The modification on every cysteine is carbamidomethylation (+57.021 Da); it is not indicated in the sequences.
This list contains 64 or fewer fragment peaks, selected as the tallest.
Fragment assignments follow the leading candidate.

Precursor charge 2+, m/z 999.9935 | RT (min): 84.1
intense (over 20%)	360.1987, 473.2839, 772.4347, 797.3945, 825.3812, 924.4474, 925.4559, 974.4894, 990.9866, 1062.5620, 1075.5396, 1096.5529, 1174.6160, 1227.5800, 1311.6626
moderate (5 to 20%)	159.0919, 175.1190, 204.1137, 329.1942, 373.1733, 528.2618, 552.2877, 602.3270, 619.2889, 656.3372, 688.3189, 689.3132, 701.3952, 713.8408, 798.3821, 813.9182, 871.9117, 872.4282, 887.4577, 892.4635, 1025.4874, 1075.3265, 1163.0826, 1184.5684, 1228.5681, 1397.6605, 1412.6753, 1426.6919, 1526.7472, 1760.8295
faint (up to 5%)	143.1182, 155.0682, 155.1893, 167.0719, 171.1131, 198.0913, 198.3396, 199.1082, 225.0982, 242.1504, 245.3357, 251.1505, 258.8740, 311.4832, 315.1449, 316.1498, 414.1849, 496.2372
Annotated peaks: 175.1190 y1 +R | 360.1987 y3 +AN | 473.2839 y4 +L | 602.3270 y5 +E | 701.3952 y6 +V | 772.4347 y7 +A | 887.4577 y8 +D | 974.4894 y9 +S | 1075.5396 y10 +T | 1174.6160 y11 +V | 1311.6626 y12 +H | 656.3372 y12^2+ | 1426.6919 y13 +D | 713.8408 y13^2+ | 813.9182 y15^2+ +SL | 373.1733 b4 | 688.3189 b7 +SLD | 825.3812 b8 +H | 924.4474 b9 +V | 1025.4874 b10 +T | 1397.6605 b14 | 990.9866 precursor-18^2+ | 143.1182 int. GI-28 | 171.1131 int. GI | 316.1498 int. IDS | 925.4559 b9 isotope
Candidates:
1) SGIDSLDHVTSDAVELANR: firm
PTMs: none | Elemental formula: C82H135N25O33 | Share of listed intensity explained: 64% | Backbone bonds with an ion: 13 of 18 | Organism: Homo sapiens | Observed mass: 1997.972 Da

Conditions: The specimen is from Homo sapiens. Experimental condition: treatment: SP1 motif DNA; method: label-free; digestion: trypsin and LysC. The peptides result from digestion with trypsin. Fragmentation: HCD.